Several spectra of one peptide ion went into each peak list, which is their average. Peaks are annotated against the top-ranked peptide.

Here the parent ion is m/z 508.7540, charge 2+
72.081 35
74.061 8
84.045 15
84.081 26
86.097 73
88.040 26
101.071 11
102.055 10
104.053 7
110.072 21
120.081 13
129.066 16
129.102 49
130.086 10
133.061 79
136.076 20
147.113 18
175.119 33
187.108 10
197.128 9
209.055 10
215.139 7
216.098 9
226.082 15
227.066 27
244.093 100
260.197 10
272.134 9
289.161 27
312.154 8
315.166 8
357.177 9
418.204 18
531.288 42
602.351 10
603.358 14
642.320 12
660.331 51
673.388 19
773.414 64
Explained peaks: 175.119 [y1], 289.161 [y2], 418.204 [y3], 531.288 [y4], 660.331 [y5], 773.414 [y6], 244.093 [b2], 357.177 [b3], 272.134 [y2-NH3], 642.320 [y5-H2O], 226.082 [b2-H2O], 227.066 [b2-NH3], 88.040 [a1], 216.098 [a2], 84.045 [imm E-H2O], 86.097 [imm L/I], 101.071 [imm Q], 102.055 [imm E]
First choice: DQLELENR, probability 99%
Modifications: none
Matched intensity: 57%
Protein: Cell shape-determining protein MreC (mreC, P16926)
Taxon: Escherichia coli
Stretches of unproven order: D1-Q2

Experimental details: The sample comes from Escherichia coli. The fragmentation method was HCD.